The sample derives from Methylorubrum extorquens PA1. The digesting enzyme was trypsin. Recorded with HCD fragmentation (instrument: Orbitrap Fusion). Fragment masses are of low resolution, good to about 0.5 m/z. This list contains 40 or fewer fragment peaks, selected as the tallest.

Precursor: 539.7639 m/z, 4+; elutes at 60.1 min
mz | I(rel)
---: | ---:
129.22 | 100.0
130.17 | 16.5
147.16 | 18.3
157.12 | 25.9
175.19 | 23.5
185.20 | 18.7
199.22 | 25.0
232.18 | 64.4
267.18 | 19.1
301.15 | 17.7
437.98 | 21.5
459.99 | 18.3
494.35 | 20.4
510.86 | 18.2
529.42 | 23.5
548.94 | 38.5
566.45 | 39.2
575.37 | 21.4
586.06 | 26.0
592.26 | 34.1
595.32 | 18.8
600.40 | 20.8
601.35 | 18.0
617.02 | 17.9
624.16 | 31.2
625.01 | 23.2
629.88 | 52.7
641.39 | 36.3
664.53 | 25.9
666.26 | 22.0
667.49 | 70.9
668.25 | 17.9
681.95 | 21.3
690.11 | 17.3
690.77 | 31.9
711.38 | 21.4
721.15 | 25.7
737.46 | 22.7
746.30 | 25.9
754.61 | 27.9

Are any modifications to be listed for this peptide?
No modification to report.

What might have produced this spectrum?
#1 GVIIEHQMVEGANHFFDGR [0.99]

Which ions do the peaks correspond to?
175.19 y1
232.18 y2
494.35 y4
641.39 y5
510.86 y9^2+
575.37 y10^2+
690.77 y12^2+
754.61 y13^2+
592.26 y15^3+
629.88 y16^3+
667.49 y17^3+
157.12 b2
690.11 b13^2+
129.22 a2

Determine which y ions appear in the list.
y1, y2, y4, y5, y9, y10, y12, y13, y15, y16 and y17.

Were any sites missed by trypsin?
No missed cleavages.

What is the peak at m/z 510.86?
m/z 510.86: y9^2+, the last 9 residues (GANHFFDGR), charge 2+.